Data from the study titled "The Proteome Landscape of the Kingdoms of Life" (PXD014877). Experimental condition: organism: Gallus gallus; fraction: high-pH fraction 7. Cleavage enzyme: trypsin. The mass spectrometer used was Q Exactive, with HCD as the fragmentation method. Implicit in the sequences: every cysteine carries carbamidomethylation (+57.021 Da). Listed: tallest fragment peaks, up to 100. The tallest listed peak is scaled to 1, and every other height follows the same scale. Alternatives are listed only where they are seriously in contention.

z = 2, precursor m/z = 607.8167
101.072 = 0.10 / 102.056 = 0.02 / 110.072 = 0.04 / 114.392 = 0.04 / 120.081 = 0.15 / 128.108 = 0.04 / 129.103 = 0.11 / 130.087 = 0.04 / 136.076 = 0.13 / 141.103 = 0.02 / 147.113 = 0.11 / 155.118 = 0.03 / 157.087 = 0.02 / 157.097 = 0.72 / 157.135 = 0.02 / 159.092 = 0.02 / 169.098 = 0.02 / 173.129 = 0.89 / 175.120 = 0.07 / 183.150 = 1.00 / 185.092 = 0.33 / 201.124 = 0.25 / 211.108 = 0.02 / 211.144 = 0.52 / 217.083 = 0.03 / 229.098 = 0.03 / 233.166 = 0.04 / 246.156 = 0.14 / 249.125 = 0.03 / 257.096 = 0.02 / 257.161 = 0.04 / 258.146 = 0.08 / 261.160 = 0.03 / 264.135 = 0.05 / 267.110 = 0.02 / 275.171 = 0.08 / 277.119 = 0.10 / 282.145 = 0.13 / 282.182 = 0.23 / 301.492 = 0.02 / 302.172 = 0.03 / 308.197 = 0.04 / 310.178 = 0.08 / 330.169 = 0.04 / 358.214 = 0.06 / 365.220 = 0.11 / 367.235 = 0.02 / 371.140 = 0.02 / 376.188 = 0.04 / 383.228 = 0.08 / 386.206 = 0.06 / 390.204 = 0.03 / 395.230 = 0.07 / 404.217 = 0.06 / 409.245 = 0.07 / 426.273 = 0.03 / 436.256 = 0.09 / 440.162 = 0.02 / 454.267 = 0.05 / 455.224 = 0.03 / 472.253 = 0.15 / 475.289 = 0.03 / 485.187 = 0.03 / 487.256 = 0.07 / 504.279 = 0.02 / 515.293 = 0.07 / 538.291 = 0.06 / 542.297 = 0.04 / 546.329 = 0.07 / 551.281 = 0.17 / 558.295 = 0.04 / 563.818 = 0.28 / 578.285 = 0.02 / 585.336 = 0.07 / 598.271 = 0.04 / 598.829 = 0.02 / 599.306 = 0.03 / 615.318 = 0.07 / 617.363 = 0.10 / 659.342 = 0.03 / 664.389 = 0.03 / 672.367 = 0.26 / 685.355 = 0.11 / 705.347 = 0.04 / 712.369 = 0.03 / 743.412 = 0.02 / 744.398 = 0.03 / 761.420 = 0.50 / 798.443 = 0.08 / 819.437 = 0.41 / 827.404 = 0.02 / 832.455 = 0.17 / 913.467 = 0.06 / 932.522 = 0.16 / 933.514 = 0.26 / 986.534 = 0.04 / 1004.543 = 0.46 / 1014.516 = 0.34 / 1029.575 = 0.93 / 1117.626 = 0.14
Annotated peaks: 147.113 y1, 310.178 y2, 409.245 y3, 538.291 y4, 685.355 y5, 798.443 y6, 913.467 y7, 1014.516 y8, 201.124 b2, 302.172 b3, 129.103 y1-H2O, 130.087 y1-NH3, 659.342 b6-H2O, 173.129 a2, 599.306 precursor-NH3++, 330.169 internal TDI, 376.188 internal DIF, 390.204 internal IFE, 102.056 immonium E, 120.081 immonium F, 136.076 immonium Y
Best match: TVTDIFEVYK [98%]
Molecular formula: C57H87N11O18
Explained intensity: 22%
Bonds covered: 8 of 9
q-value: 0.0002
From protein: Coiled-coil domain-containing protein 93 (CCDC93, Q5ZKI4)
Location: 168-177
Species: Gallus gallus
Order not fixed by the main ion series: T1-V2